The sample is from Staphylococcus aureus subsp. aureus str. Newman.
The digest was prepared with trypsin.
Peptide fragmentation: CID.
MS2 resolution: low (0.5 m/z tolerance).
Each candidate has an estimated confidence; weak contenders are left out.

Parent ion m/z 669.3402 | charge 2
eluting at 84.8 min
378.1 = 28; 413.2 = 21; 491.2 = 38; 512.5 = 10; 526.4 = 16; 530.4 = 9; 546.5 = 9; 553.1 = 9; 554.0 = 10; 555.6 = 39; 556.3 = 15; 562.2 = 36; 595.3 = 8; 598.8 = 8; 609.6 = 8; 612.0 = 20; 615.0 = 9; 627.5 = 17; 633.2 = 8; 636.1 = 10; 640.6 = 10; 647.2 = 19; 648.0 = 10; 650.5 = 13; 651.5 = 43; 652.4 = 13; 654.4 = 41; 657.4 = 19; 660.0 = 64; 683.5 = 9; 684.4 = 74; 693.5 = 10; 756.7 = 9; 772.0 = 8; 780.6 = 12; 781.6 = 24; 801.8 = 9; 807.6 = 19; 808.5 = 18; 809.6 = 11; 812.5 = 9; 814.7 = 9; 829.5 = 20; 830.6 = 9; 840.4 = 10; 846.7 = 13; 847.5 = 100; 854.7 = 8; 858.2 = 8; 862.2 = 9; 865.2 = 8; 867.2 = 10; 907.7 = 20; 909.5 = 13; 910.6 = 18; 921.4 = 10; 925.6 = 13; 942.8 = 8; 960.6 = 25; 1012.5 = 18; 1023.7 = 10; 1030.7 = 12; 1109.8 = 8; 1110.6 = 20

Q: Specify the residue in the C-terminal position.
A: Arginine, symbol R.

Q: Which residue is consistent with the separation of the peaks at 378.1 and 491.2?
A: The match is leucine or isoleucine (L/I): gap 113.1, residue mass 113.1.

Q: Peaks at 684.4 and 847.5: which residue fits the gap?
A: The distance between the peaks is 163.1, which fits the residue mass of tyrosine (Y), 163.1.

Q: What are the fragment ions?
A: 413.2 = y3, 526.4 = y4, 627.5 = y5, 684.4 = y6, 847.5 = y7, 960.6 = y8, 562.2 = y9^2, 612.0 = y10^2, 378.1 = b3, 491.2 = b4, 654.4 = b5, 812.5 = b7, 925.6 = b8, 829.5 = y7-18, 660.0 = p-18^2, 830.6 = y7-18 isotope

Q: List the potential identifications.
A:
* DVYLYGTINNR[+10.0083], confident, 99%

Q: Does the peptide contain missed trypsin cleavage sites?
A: No, none.

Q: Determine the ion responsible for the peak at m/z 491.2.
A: m/z 491.2 is due to b4, that is, the first 4 residues (DVYL), charge 1+.